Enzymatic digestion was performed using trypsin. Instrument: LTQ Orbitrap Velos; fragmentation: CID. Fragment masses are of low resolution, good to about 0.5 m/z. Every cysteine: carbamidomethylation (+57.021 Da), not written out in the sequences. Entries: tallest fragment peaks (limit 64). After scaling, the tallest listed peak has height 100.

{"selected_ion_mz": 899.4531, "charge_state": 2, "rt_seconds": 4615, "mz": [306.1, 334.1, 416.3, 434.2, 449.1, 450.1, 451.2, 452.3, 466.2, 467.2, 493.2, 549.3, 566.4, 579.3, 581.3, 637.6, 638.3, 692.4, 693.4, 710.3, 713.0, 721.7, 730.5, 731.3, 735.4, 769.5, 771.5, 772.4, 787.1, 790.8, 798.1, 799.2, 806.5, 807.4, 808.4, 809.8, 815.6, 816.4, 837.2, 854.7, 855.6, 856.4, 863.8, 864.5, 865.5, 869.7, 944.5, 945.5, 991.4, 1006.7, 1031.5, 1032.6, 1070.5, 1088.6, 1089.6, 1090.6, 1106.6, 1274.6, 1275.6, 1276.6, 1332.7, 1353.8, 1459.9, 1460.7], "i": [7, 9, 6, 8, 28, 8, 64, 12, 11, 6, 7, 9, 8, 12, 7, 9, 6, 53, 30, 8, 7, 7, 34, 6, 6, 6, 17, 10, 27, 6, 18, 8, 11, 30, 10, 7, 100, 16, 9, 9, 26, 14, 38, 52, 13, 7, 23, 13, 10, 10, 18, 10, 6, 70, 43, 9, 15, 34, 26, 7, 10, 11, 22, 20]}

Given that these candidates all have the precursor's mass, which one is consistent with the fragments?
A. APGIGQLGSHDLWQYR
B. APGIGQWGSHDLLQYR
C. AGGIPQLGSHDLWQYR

Option B, APGIGQWGSHDLLQYR. Count of matched b and y ions: 11 for A, 19 for B and 9 for C.

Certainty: very strong, 99%
Annotation: 815.6 -> y14 2+, 1088.6 -> y9, 692.4 -> y5, 1089.6 -> y9 isotope, 863.8 -> y15 2+, 730.5 -> y12 2+, 1274.6 -> y10, 693.4 -> y5 isotope, 807.4 -> y6, 787.1 -> y13 2+, 1275.6 -> y10 isotope, 944.5 -> y7, 1031.5 -> y8, 1106.6 -> b11, 945.5 -> y7 isotope, 579.3 -> y4, 806.5 -> y14-H2O 2+, 466.2 -> y3, 1032.6 -> y8 isotope, 1332.7 -> b13, 991.4 -> b10, 808.4 -> y6 isotope, 710.3 -> b7, 638.3 -> y10 2+, 1070.5 -> y9-H2O